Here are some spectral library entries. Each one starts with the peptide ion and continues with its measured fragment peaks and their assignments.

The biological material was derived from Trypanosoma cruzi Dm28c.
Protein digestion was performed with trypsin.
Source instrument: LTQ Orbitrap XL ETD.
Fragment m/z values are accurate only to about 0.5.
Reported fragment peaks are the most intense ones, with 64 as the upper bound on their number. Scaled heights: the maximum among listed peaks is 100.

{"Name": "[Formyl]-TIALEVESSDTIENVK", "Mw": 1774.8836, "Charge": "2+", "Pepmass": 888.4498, "peak_list": [[437.21,100.0],[836.46,96.6],[949.46,90.2],[536.25,85.8],[465.15,79.0],[1311.70,76.3],[824.41,76.2],[992.43,73.4,"y9+"],[489.35,69.8,"y4+"],[556.30,66.6,"b5+"],[950.56,66.4],[1077.60,65.8],[655.42,64.0,"b6+"],[784.35,63.6,"b7+"],[707.40,59.6],[1269.60,58.6],[587.37,56.9],[782.61,56.8],[1429.79,55.1],[1270.60,52.2],[656.50,50.9],[1241.67,50.8],[837.42,50.0],[1240.61,48.8],[1078.50,48.4],[940.39,48.4],[818.42,48.3,"y7+"],[846.16,48.0],[324.17,47.4],[910.57,46.8],[1312.61,46.0],[474.35,45.1],[993.50,44.9,"y9+ isotope"],[1024.58,44.9],[1630.78,43.6],[819.34,39.1],[857.33,39.1],[905.48,38.8,"y8+"],[621.01,38.5],[1121.53,37.3,"y10+"],[853.53,36.3],[825.49,35.8],[843.34,35.0],[847.86,34.9],[490.32,34.0],[427.24,33.1,"b4+"],[360.20,32.9,"y3+"],[785.35,32.8,"b7+ isotope"],[906.47,32.5],[314.09,30.8,"b3+"],[1122.60,30.1,"y10+ isotope"],[557.35,29.7,"b5+ isotope"],[1153.60,29.7],[703.34,29.1,"y6+"],[1287.66,29.1,"b12+"],[537.24,29.1],[1430.73,26.7],[848.56,26.5],[1104.53,26.0,"y10-NH3+"],[325.17,25.9],[1416.61,25.4,"b13+"],[856.34,25.3],[1060.51,25.2],[1202.50,24.2,"y11-H2O+"]]}
Match probability: 85%